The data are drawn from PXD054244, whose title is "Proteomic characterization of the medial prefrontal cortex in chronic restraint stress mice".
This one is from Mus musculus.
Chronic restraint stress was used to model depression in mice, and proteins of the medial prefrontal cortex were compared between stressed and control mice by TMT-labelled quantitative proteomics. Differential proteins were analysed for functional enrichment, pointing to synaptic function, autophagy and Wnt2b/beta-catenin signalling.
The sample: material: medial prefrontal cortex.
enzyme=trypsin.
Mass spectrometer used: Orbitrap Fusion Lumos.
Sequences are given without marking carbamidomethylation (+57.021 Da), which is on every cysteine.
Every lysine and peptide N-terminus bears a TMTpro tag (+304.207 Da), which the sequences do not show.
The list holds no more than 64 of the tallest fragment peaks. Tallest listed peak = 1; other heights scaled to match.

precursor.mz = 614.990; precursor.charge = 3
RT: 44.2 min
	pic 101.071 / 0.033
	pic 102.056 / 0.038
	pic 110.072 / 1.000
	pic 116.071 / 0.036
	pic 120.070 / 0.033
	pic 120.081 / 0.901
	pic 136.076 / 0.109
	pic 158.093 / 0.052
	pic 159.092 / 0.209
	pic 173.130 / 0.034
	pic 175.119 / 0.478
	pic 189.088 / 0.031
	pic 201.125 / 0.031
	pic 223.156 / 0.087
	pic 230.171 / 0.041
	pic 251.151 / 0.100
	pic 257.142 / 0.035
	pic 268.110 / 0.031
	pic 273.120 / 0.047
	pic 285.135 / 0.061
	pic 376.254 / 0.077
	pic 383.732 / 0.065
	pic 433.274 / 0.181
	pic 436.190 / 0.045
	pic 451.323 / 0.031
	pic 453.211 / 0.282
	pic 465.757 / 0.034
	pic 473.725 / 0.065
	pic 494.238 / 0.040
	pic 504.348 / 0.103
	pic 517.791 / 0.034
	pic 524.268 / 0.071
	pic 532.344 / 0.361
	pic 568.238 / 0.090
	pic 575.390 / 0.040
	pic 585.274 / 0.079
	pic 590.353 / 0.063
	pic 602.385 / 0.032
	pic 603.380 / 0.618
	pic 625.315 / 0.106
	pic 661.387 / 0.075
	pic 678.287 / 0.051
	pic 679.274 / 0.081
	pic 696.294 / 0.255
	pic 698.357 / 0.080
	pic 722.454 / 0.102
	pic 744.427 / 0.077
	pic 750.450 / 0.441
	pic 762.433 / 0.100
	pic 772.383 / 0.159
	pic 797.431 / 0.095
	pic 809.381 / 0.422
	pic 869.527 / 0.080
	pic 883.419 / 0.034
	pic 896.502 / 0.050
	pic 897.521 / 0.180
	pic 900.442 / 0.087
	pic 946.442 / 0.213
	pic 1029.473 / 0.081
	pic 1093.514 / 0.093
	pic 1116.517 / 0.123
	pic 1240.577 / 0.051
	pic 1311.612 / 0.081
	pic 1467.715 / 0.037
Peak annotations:
- y1 +R, 175.12
- y3 +YD, 453.21
- y4 +D, 568.24
- y5 +Q, 696.29
- y6 +L, 809.38
- y7 +H, 946.44
- y7^2, 473.73
- y8 +F, 1093.51
- y9 +F, 1240.58
- y10 +A, 1311.61
- y12 +GV, 1467.72
- b1 +A, 376.25
- b2 +G, 433.27
- b3 +V, 532.34
- b4 +A, 603.38
- b5 +F, 750.45
- b6 +F, 897.52
- b7^2 +H, 517.79
- y1-NH3, 158.09
- y2-NH3, 273.12
- y5-H2O, 678.29
- y5-NH3, 679.27
- a3, 504.35
- a4, 575.39
- a5, 722.45
- a6, 869.53
- int(HL-CO), 223.16
- int(HL), 251.15
- int(FH-CO), 257.14
- int(FH), 285.14
- int(HLQD), 494.24
- immonium Q, 101.07
- immonium H, 110.07
- immonium F, 120.08
- immonium Y, 136.08
Proposed sequence: AGVAFFHLQDYDR (prob. 0.99)
Mods: only the fixed ones
Elemental formula: C79[13C]7H124N20[15N]2O23
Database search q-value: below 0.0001
Protein's organism: Mus musculus
Looks chimeric with: DLGATWVVLGHSER [z=3] - y5 585.27, b3 590.35, b4 661.39, y6 698.36, b5 762.43, y7 797.43, y8 896.50